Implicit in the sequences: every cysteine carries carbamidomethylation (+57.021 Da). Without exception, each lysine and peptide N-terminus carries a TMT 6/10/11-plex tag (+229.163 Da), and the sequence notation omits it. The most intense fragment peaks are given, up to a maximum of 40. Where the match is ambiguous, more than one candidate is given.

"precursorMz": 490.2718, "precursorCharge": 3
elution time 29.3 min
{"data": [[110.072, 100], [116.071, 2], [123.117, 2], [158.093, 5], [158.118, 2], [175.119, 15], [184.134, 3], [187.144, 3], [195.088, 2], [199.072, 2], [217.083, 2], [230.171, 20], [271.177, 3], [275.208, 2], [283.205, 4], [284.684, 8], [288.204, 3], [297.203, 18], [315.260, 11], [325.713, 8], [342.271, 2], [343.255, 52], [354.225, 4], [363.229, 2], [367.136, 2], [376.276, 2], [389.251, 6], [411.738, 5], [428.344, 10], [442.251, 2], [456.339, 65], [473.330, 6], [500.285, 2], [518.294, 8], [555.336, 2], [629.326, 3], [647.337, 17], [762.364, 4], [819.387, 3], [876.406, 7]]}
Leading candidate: LIHGGN(+0.98)EETLR
Confidence: confident
Modifications: deamidation on N6; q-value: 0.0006; From protein: Carnitine O-palmitoyltransferase 2, mitochondrial (Cpt2, P52825); Residues: 306-316; Order not shown by the fragments: none
Identified fragments: 110.07 = imm(H), 456.34 = b(2), 343.26 = b(1), 230.17 = cleaved tag, 297.20 = b(3)++, 647.34 = y(5), 175.12 = y(1), 315.26 = a(1), 428.34 = a(2), 518.29 = y(4), 325.71 = b(4)++, 876.41 = y(8), 389.25 = y(3), 411.74 = b(6)++, 158.09 = y(1)-NH3, 354.23 = b(5)++, 762.36 = y(6), 629.33 = y(5)-H2O, 271.18 = y(2)-NH3, 288.20 = y(2), 819.39 = y(7), 195.09 = int HG, 500.29 = y(4)-H2O, 367.14 = int HGGN(+0.98)

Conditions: organism=Mus musculus. Sample details: strain: C57BL/6 background; material: tibialis anterior muscle; health: mixed: healthy and Duchenne muscular dystrophy models; time: 80 weeks of age; multiplexed genotypes: wild type, mdx, mdx52 (3 mice each); fraction: IEF fraction 54. Protease used: trypsin. MS2 spectra: HCD, acquired on Q Exactive.